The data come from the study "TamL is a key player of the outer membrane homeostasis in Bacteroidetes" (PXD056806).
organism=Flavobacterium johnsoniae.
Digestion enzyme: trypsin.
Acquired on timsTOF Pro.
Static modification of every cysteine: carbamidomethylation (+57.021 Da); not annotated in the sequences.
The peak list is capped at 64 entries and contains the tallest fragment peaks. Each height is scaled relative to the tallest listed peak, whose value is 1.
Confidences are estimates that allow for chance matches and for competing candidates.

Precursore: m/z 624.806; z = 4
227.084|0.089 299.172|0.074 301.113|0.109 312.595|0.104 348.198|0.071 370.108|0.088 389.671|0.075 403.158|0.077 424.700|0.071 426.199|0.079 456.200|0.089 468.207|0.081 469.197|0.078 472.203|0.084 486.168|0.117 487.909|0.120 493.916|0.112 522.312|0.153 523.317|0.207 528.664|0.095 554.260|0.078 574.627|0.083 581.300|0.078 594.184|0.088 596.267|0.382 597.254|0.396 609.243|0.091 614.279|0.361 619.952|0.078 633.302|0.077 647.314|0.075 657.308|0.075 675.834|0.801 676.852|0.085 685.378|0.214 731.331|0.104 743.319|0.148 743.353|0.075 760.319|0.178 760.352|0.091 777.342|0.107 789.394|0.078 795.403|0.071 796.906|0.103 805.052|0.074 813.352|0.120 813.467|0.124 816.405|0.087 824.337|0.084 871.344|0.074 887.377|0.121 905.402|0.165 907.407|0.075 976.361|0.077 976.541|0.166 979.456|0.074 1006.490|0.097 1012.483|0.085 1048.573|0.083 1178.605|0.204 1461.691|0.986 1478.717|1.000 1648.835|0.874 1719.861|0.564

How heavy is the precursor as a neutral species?
The m/z less the proton mass (1.00728), all multiplied by 4, is 2495.195 Da.

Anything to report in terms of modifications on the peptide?
No, nothing to report.

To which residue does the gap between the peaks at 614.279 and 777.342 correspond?
The separation is 163.063, consistent with tyrosine (Y) at residue mass 163.063.

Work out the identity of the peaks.
522.312 [y4] | 685.378 [y5 +Y] | 813.467 [y6 +K] | 976.541 [y7 +Y] | 1178.605 [y9 +MA] | 647.314 [y10²⁺ +D] | 675.834 [y11²⁺ +G] | 1478.717 [y12 +Q] | 1648.835 [y14 +GI] | 1719.861 [y15 +A] | 1006.490 [y17²⁺ +EY] | 614.279 [b5] | 777.342 [b6 +Y] | 905.402 [b8 +AG] | 581.300 [y9-NH3²⁺] | 1461.691 [y12-NH3] | 816.405 [y14-NH3²⁺] | 468.207 [b4-NH3] | 596.267 [b5-H2O] | 597.254 [b5-NH3] | 760.319 [b6-NH3] | 887.377 [b8-H2O] | 299.172 [int. GIQ] | 301.113 [int. QGD]

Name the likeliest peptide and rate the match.
  QLENEYAGIQGDMAYKYPIHR, probability 0.99

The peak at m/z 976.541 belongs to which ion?
m/z 976.541 is due to y7, that is, the last 7 residues (YKYPIHR), charge 1+.

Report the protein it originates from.
Aspartate-semialdehyde dehydrogenase (asd, A0A1J7BVL8), residues 165 to 185.